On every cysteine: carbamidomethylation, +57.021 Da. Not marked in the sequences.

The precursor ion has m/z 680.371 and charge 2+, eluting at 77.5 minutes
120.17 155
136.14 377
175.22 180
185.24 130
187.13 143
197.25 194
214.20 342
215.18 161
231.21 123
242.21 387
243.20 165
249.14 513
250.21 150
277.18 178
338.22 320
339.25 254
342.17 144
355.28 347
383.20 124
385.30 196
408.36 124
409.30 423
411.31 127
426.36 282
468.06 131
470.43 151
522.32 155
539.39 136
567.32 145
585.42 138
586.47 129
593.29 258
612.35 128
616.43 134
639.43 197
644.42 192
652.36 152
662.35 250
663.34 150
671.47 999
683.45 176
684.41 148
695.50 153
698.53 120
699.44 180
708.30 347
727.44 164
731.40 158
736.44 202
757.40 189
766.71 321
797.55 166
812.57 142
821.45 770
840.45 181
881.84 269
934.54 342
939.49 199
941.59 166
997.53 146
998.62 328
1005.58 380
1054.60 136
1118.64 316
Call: QLLAILN[+0.9840]SM[+15.9949]SPR - 99%
Mods: deamidation on N7 and oxidation on M9
Chemical formula: C58H102N16O19S
Intensity explained: 45%
Cleavages seen: 8 of 11
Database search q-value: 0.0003
Protein match: Uncharacterized protein (SPN3US_0022, G5DEB5)
Protein positions: 415-426
Stretches of unproven order: S8-P11
Assigned peaks: 175.22 is y1, 214.20 is a2, 242.21 is b2, 338.22 is b3-NH3, 355.28 is b3, 408.36 is b4-H2O, 409.30 is b4-NH3, 411.31 is y7^2, 426.36 is b4, 468.06 is y8^2, 522.32 is b5-NH3, 539.39 is b5, 593.29 is y5, 616.43 is y11^2, 652.36 is b6, 671.47 is prec-H2O^2, 708.30 is y6, 821.45 is y7, 934.54 is y8, 1005.58 is y9, 1118.64 is y10

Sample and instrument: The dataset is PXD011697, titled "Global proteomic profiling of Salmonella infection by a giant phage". The sample analysed here came from Salmonella phage SPN3US. Conditions of this sample: material: cells; medium: M9CA medium with glucose. Proteins were digested with trypsin. Analysis was carried out on Orbitrap Fusion Lumos. Expect fragment mass errors of up to 0.5 m/z.